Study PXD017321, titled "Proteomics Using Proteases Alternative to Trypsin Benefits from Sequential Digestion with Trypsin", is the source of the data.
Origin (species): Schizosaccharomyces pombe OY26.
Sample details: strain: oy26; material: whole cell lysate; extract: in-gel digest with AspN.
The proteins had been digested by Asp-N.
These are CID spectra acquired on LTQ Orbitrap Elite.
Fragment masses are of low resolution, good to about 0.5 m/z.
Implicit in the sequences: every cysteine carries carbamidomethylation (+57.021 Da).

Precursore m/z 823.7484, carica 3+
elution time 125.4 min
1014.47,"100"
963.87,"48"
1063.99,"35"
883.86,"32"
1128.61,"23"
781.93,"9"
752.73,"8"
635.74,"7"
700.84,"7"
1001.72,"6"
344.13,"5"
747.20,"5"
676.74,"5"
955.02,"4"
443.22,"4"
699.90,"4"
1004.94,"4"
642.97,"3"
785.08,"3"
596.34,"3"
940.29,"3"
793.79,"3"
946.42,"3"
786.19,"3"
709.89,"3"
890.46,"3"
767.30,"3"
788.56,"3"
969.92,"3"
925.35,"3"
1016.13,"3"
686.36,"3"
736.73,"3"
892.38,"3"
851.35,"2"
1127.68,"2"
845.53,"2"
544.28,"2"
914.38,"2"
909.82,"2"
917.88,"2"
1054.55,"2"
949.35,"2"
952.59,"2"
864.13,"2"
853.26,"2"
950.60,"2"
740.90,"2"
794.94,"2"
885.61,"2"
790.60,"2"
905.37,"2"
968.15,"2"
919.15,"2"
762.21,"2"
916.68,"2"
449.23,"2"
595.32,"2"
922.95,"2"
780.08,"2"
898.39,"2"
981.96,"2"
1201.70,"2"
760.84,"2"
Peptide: DVEVTCFGYEGINAIKAALKAAE
Estimated probability: 0.99
Modified residues: only the fixed ones
Chemical formula: C109H173N27O36S
Precursor error: -1.0 ppm
Intensity explained: 60%
Bonds covered: 9 of 22
From protein: Eukaryotic translation initiation factor 2 subunit alpha (tif211, P56286)
Position in protein: 188-210
Protein's organism: Schizosaccharomyces pombe
Neutral mass: 2468.223 Da
Ion assignments: y19(2+) at 1014.47, y18(2+) at 963.87, y20(2+) at 1063.99, y17(2+) at 883.86, y15(2+) at 781.93, y21(3+) at 752.73, b3 at 344.13, b4 at 443.22, y14(2+) at 699.90, b18(2+) at 969.92, b7 at 851.35, b5 at 544.28